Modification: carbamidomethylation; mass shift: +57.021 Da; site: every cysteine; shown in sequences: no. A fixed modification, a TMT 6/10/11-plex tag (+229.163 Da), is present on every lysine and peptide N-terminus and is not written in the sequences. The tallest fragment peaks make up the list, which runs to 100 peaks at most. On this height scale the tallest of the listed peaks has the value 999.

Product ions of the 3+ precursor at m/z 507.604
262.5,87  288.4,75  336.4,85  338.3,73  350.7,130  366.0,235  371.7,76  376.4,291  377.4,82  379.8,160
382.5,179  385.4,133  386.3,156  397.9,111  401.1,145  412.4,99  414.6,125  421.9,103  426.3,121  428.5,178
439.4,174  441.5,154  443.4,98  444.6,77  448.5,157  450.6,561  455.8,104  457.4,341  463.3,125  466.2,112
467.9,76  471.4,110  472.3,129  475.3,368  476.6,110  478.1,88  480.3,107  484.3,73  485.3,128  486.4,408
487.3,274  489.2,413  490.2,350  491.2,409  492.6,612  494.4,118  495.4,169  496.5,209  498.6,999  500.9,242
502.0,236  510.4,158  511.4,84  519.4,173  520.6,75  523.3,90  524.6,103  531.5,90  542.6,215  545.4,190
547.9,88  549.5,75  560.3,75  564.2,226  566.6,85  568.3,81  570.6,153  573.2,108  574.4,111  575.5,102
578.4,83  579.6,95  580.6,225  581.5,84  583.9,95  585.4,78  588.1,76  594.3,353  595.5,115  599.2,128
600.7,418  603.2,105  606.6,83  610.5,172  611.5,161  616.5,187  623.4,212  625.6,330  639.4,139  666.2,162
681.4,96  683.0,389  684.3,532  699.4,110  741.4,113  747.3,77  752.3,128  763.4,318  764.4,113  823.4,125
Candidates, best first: {"GRPAFPFSCPR": "confident"}
Chemical formula: C66[13C]4H106N19[15N]O16S
Theoretical neutral mass: 1519.7921 Da
Intensity explained: 12%
Bond coverage: 7 of 10
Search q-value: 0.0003
Protein: Frizzled-7 (FZD7, O75084)
Neutral mass: 1519.790 Da
Order not fixed by the main ion series: G1-R2, F7-S8, P10-R11
Interpreted peaks:
ion	m/z
b5^2	379.8
b6^2	428.5
b2	443.4
y7^2	455.8
y8^2	491.2
b8^2	545.4
b9^2	625.6
y5	666.2
y6	763.4
y6 iso1	764.4

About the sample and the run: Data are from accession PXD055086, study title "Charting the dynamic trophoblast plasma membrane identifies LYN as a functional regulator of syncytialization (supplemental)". Organism of origin: Homo sapiens. The study maps how the plasma membrane proteome of placental cytotrophoblasts changes as they fuse into syncytiotrophoblast. It uses peroxidase-catalyzed proximity biotinylation, streptavidin enrichment and quantitative proteomics across differentiation. This supplemental deposit holds a single run. Sample conditions: extract: streptavidin enrichment of proximity-biotinylated plasma membrane proteins. The digest was prepared with trypsin. The spectra come from Orbitrap Fusion Lumos, and fragmentation was by CID. Low-resolution MS/MS; allow 0.5 m/z on fragment masses.